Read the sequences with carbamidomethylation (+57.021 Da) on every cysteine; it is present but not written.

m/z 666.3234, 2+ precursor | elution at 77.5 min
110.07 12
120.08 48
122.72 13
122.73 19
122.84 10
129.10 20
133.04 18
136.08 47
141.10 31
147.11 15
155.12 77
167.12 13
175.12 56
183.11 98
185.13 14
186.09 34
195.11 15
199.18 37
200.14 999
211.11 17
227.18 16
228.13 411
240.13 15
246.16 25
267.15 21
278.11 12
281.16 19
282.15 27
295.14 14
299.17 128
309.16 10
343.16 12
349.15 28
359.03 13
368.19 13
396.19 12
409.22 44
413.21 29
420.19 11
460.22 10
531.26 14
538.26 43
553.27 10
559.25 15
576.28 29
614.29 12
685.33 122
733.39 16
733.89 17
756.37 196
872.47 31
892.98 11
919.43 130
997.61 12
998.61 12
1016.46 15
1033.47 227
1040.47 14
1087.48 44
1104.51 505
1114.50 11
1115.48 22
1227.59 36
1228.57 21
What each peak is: 200.14 = a2+ | 1104.51 = y9+ | 228.13 = b2+ | 1033.47 = y8+ | 756.37 = y6+ | 919.43 = y7+ | 299.17 = b3+ | 685.33 = y5+ | 175.12 = y1+ | 120.08 = imm. F | 136.08 = imm. Y | 409.22 = y3+ | 1087.48 = y9-NH3+ | 538.26 = y4+ | 186.09 = int(AN) | 413.21 = b4+ | 576.28 = b5+ | 349.15 = int(ANY) | 282.15 = b3-NH3+ | 246.16 = y2+ | 281.16 = b3-H2O+ | 211.11 = b2-NH3+ | 559.25 = b5-NH3+ | 185.13 = int(IA) | 396.19 = b4-NH3+ | 278.11 = int(NY) | 420.19 = int(ANYA) | 460.22 = y7++
First choice: NIANYAFEYAR (confidence 0.99)
Chemical formula: C61H86N16O18
Precursor mass error: +1.2 ppm
Intensity explained: 81%
Backbone bonds with an ion: 9 of 10
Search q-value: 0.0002
From protein: Isocitrate dehydrogenase [NAD] subunit, mitochondrial (WBGene00278357, A0A2A6CCQ7)
Protein positions: 167-177
Observed mass: 1330.632 Da
Order not fixed by the main ion series: N1-I2

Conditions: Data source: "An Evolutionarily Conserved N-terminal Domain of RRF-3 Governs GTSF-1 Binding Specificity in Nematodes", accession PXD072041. Species in the dataset: Caenorhabditis briggsae and Pristionchus pacificus. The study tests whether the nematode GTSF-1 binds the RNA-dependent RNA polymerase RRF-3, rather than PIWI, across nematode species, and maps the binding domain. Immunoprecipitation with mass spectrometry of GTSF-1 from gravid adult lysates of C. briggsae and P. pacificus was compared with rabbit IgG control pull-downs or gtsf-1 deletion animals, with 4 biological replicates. The sample: material: whole animals (gravid adults); genotype: wild type; treatment: IgG control (rabbit IgG); time: adult; extract: immunoprecipitation. Proteolysis: trypsin. Spectra from Q Exactive Plus, fragmentation method HCD.